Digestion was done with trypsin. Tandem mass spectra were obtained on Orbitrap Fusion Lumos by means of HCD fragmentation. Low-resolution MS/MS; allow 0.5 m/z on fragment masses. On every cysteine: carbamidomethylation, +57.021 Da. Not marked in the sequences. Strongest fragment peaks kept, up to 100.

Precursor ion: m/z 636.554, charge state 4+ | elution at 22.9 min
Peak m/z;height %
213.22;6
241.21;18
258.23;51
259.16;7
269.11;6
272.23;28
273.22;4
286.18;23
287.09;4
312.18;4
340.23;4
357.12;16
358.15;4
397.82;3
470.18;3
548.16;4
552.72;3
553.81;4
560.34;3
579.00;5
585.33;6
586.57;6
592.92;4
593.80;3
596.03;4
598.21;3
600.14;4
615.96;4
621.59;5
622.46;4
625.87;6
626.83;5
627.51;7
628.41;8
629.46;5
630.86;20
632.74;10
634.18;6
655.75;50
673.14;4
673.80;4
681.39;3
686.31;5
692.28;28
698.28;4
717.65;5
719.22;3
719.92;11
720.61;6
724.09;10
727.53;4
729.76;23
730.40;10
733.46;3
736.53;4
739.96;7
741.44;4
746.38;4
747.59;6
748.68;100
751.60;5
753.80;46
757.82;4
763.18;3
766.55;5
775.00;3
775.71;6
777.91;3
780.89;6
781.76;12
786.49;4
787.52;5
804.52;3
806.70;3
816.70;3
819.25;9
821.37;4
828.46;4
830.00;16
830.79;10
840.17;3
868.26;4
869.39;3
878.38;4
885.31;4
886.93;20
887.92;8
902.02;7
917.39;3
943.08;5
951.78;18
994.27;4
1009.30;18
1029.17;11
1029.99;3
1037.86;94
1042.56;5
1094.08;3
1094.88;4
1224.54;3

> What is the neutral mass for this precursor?
Using (m/z − 1.00728) × 4, the mass is 2542.187 Da.

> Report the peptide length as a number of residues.
23 amino acid residues.

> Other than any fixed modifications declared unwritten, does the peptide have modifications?
No, there is none to report.

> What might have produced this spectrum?
* WVAIGDENYGEGSSREHAALEPR (secure)

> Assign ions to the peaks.
ion	m/z
a(2)	258.23
y(2)	272.23
b(2)	286.18
b(3)	357.12
b(3) 13C	358.15
b(4)	470.18
y(5)	585.33
y(12)²⁺	655.75
y(19)³⁺	692.28
y(13)²⁺	719.92
y(20)³⁺	729.76
y(14)²⁺	748.68
y(21)³⁺	753.80
y(15)²⁺	830.00
b(8)	885.31
y(16)²⁺	886.93
y(17)²⁺	951.78
y(18)²⁺	1009.30
y(19)²⁺	1037.86

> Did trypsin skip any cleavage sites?
The count is 1, after R15.

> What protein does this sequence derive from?
Probable aconitate hydratase, mitochondrial (aco-2, P34455), residues 651 to 673.

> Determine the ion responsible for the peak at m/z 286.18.
m/z 286.18 is assigned as b(2), that is, the first 2 residues (WV), charge 1+.